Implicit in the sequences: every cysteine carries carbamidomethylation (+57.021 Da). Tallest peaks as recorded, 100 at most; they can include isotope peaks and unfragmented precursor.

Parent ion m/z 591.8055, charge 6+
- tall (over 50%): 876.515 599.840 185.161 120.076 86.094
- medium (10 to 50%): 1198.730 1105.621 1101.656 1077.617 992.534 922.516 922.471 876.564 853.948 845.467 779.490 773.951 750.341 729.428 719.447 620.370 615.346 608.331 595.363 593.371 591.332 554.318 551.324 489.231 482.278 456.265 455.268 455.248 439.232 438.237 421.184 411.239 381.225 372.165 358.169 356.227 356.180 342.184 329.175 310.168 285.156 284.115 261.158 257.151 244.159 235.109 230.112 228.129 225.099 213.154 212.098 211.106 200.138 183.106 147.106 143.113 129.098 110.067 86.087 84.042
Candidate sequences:
* AVGNIVTGTDEQTQVVLNCDALSHFPALLTHPK	90%
Precursor mass error: -2.6 ppm; Matched intensity: 12%; Backbone bonds with an ion: 7 of 32; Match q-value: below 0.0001; Protein: Importin subunit alpha-3 (KPNA4, O00629); Location: 307-339; Protein's organism: Homo sapiens; Order not fixed by the main ion series: A1-N4, V6-N18, C19-P26, A27-L28, H31-K33
Peak labels:
200.138	a3
342.184	b4
381.225	y3
438.237	b5-NH3
455.268	b5
482.278	y4
595.363	y5
615.346	y11-H2O++
779.490	y7
853.948	y15++

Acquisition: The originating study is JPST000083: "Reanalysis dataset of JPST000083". The sample was obtained from Homo sapiens. Deep proteome profiling of a human induced pluripotent stem cell line by single-shot LC-MS/MS on a two-meter monolithic silica C18 capillary column without prefractionation. there are no experimental groups. Conditions of this sample: strain: 414C2 induced pluripotent stem cell line; material: cells. The proteins had been digested by trypsin. The peptides were measured on TripleTOF 5600.